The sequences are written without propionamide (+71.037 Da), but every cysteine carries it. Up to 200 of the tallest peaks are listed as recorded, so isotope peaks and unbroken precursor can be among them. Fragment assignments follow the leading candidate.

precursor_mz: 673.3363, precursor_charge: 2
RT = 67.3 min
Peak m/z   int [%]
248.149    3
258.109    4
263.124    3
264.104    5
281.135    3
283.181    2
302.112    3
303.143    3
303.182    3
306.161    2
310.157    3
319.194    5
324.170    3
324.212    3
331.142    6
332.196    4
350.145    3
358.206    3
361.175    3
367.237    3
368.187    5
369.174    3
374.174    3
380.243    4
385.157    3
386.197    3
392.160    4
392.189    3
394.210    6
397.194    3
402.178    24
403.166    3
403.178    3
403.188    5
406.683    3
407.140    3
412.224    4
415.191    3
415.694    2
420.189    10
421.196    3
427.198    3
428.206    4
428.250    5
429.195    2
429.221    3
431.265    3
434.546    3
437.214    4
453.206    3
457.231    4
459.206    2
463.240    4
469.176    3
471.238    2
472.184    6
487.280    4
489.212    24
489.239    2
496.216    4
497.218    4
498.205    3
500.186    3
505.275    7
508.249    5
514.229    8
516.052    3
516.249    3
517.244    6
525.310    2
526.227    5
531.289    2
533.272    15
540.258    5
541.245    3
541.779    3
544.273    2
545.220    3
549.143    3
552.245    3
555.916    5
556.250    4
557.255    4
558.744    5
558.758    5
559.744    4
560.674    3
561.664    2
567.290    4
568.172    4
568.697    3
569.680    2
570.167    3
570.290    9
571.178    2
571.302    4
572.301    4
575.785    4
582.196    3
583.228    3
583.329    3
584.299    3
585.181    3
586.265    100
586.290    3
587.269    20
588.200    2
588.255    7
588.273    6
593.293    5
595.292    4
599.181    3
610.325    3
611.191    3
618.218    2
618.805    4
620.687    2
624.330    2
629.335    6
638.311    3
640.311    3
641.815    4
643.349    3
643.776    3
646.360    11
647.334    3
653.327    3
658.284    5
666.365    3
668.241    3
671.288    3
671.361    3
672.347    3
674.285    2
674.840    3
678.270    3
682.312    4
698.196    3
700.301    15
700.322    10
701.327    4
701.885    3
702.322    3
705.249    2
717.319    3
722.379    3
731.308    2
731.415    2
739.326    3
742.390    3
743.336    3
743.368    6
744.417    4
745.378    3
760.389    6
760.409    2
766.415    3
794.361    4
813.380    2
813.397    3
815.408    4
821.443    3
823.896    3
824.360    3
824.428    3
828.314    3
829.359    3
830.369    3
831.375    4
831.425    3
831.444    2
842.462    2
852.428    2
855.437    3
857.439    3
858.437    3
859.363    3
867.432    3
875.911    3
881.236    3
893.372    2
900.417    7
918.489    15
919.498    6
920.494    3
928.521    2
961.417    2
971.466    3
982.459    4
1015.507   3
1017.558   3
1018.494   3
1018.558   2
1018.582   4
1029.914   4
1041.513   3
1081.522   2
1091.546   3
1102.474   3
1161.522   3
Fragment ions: 264.104: y_2 | 392.160: y_3 | 489.212: y_4 | 586.265: y_5 | 700.301: y_6 | 813.397: y_7 | 420.189: b_4 | 533.272: b_5 | 646.360: b_6 | 760.389: b_7 | 857.439: b_8 | 472.184: y_4-NH3 | 331.142: b_3-H2O | 402.178: b_4-H2O | 403.166: b_4-NH3 | 516.249: b_5-NH3 | 629.335: b_6-NH3 | 742.390: b_7-H2O | 743.368: b_7-NH3 | 505.275: a_5 | 394.210: internal PPQA | 437.214: internal NPPQ | 403.178: b_4-H2O isotope | 421.196: b_4 isotope | 587.269: y_5 isotope | 588.273: y_5 2nd isotope | 858.437: b_8 isotope
Proposed peptides:
  NFSAIINPPQAC (confidence 99%)
Calculated mass: 1344.6496 Da; Intensity explained: 34%; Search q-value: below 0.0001; Organism: Homo sapiens; Precursor neutral mass: 1344.658 Da; Cleavage: one end was not made by the enzyme

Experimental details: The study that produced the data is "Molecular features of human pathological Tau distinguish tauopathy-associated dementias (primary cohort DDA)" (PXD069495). This one is from Homo sapiens. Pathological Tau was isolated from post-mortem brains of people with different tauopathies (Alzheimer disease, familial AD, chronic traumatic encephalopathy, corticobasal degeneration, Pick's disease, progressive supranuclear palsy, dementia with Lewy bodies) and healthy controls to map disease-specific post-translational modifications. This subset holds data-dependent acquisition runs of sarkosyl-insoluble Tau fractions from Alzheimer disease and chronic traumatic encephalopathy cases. Sample conditions: material: cerebral cortex; clinical group: chronic traumatic encephalopathy; extract: sarkosyl-insoluble fraction. Digestion protease: trypsin. Data acquired on timsTOF Pro.